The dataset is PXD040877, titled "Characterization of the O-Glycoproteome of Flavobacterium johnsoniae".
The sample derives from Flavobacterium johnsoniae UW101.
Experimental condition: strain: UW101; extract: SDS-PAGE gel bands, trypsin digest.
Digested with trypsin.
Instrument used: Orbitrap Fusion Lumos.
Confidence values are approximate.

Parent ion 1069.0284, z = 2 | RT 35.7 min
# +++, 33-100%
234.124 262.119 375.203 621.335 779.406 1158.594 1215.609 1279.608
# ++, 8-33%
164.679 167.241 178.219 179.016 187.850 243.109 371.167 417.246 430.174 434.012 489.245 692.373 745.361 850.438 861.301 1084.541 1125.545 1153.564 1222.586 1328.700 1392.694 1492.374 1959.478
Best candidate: NFINQQLGPQM(+15.99)ASAGFGNVK [0.99]
Mods: oxidation on M11
Formula: C93H145N27O29S
Monoisotopic mass: 2136.0422 Da
Precursor mass error: +0.0 ppm
Matched intensity: 81%
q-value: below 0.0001
Protein match: Candidate beta-glycosidase glycoside hydrolase family 5 (Fjoh_1905, A5FIN0)
Position in protein: 246-265
Observed mass: 2136.042 Da
Matched peaks:
- 234.124: a2
- 243.109: internal NQ
- 262.119: b2
- 371.167: internal NQQ
- 375.203: b3
- 417.246: y4
- 430.174: internal GPQM(+15.99)
- 489.245: b4
- 621.335: y6
- 692.373: y7
- 745.361: b6
- 779.406: y8
- 850.438: y9
- 1125.545: y11
- 1158.594: y12-CH4SO
- 1215.609: y13-CH4SO
- 1222.586: y12
- 1279.608: y13
- 1328.700: y14-CH4SO
- 1392.694: y14